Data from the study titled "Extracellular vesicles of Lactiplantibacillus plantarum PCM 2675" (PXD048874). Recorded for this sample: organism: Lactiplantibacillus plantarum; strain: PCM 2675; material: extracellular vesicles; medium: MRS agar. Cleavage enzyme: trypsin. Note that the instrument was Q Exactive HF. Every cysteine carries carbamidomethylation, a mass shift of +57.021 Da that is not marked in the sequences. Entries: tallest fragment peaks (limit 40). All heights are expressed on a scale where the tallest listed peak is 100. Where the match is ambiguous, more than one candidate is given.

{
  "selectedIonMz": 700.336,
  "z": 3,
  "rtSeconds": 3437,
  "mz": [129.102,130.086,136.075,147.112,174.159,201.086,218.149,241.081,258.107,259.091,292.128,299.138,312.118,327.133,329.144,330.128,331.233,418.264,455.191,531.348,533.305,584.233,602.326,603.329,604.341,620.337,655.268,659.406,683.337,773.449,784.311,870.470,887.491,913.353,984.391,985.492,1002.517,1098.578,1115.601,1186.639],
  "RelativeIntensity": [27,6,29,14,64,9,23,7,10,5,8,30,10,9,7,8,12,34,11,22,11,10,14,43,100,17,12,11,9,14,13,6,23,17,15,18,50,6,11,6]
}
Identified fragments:
129.10 → y(1)-H2O
130.09 → y(1)-NH3
136.08 → Imm-Y
147.11 → y(1)
201.09 → internal EA
218.15 → y(2)
241.08 → internal EE-H2O
258.11 → internal QE
259.09 → internal EE
292.13 → internal YQ
299.14 → a(2)
312.12 → internal EAE-H2O
327.13 → b(2)
329.14 → internal QEA
330.13 → internal EAE
331.23 → y(3)
418.26 → y(4)
455.19 → b(3)
531.35 → y(5)
584.23 → b(4)
655.27 → b(5)
659.41 → y(6)
773.45 → y(7)
784.31 → b(6)
870.47 → y(8)-NH3
887.49 → y(8)
913.35 → b(7)
984.39 → b(8)
985.49 → y(9)-NH3
1002.52 → y(9)
1098.58 → y(10)-NH3
1115.60 → y(10)
1186.64 → y(11)
Interpretation: YYQEAEEALDNNQLSLAK
Chance of being right: 0.99
Not ruled out: none close
Monoisotopic mass: 2097.9855 Da | Bonds covered: 16 of 17 | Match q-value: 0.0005 | Measured neutral mass: 2097.986 Da | Residues whose order the peaks leave open: none